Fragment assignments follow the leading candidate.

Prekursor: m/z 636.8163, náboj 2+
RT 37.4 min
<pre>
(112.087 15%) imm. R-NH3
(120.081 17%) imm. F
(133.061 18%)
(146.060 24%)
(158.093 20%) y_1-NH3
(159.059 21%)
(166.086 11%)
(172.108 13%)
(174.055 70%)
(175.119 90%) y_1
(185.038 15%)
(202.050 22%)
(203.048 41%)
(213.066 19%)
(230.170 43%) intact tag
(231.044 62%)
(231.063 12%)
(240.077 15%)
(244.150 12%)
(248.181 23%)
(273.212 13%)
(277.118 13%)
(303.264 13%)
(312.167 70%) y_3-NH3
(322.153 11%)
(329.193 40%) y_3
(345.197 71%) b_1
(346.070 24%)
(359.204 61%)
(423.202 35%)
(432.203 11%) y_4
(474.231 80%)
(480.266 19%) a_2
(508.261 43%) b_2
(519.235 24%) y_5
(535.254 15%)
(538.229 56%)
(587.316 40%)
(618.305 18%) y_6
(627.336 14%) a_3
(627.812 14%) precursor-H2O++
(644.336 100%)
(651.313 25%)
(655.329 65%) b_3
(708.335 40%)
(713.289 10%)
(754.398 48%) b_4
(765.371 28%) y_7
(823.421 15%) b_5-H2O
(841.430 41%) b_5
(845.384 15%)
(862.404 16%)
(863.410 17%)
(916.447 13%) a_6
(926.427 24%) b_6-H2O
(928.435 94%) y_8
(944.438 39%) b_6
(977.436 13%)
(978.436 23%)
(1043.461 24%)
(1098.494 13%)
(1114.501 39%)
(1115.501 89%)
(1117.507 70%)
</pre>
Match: [+229.1629]-DYFVSCPGR, probability 99%
Modified residues: a TMT 6/10/11-plex tag on the N-terminus
Chemical formula: C54[13C]4H86N13[15N]O16S
Backbone bonds with an ion: 7 of 8
Neutral mass: 1271.618 Da
Residues the ladder does not order: P7-G8

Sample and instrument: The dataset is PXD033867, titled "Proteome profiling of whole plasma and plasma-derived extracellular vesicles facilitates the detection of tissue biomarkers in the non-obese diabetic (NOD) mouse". Species sampled: Mus musculus. The digestion used trypsin. Note that the data were acquired on Q Exactive HF with HCD fragmentation.